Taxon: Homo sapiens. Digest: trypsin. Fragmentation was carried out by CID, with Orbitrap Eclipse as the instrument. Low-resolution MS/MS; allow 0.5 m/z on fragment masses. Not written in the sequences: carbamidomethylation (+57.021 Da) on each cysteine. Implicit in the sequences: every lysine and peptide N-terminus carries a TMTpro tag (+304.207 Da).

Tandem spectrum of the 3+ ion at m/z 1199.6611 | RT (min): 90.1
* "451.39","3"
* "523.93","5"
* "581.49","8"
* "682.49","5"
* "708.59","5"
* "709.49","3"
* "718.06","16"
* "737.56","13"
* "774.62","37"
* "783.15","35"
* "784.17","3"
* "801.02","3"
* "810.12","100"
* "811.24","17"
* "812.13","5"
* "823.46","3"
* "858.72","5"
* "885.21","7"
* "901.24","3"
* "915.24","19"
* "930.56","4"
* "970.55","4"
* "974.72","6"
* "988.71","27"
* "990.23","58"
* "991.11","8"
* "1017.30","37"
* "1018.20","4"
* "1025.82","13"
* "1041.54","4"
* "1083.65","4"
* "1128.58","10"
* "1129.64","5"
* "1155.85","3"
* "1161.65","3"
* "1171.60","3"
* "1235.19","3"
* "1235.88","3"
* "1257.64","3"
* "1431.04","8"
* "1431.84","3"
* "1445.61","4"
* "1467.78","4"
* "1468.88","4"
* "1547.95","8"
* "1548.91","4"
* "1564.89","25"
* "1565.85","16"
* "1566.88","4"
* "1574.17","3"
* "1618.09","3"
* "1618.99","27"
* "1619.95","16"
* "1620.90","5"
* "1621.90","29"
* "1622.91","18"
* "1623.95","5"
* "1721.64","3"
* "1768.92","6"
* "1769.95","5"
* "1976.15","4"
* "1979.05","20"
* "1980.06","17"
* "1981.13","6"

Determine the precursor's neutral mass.
Evaluating 3 × (m/z − 1.00728) gives 3595.961 Da.

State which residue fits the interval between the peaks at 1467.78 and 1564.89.
The two peaks differ by 97.11; this matches proline (P), residue mass 97.05.

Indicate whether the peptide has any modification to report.
No modification to report.

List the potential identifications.
KPPDDTTALAPLFGPPLESAFDEQK
Probability correct: 99%

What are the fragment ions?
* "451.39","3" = y1
* "523.93","5" = b4^2
* "581.49","8" = b5^2
* "682.49","5" = b7^2
* "708.59","5" = y3
* "709.49","3" = ?
* "718.06","16" = b8^2
* "737.56","13" = b1
* "774.62","37" = b9^2
* "783.15","35" = y11^2
* "784.17","3" = ?
* "801.02","3" = ?
* "810.12","100" = b10^2
* "811.24","17" = ?
* "812.13","5" = ?
* "823.46","3" = y4
* "858.72","5" = b11^2
* "885.21","7" = y13^2
* "901.24","3" = ?
* "915.24","19" = b12^2
* "930.56","4" = ?
* "970.55","4" = y5
* "974.72","6" = ?
* "988.71","27" = b13^2
* "990.23","58" = y15^2
* "991.11","8" = ?
* "1017.30","37" = b14^2
* "1018.20","4" = ?
* "1025.82","13" = y16^2
* "1041.54","4" = y6
* "1083.65","4" = ?
* "1128.58","10" = y7
* "1129.64","5" = y7 iso1
* "1155.85","3" = ?
* "1161.65","3" = b5
* "1171.60","3" = ?
* "1235.19","3" = b18^2
* "1235.88","3" = ?
* "1257.64","3" = y8
* "1431.04","8" = y24^2
* "1431.84","3" = ?
* "1445.61","4" = b22^2
* "1467.78","4" = y10
* "1468.88","4" = y10 iso1
* "1547.95","8" = b9
* "1548.91","4" = b9 iso1
* "1564.89","25" = y11
* "1565.85","16" = y11 iso1
* "1566.88","4" = ?
* "1574.17","3" = b24^2
* "1618.09","3" = ?
* "1618.99","27" = b10
* "1619.95","16" = b10 iso1
* "1620.90","5" = ?
* "1621.90","29" = y12
* "1622.91","18" = y12 iso1
* "1623.95","5" = ?
* "1721.64","3" = ?
* "1768.92","6" = y13
* "1769.95","5" = y13 iso1
* "1976.15","4" = b13
* "1979.05","20" = y15
* "1980.06","17" = y15 iso1
* "1981.13","6" = ?

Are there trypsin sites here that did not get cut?
Count: 0.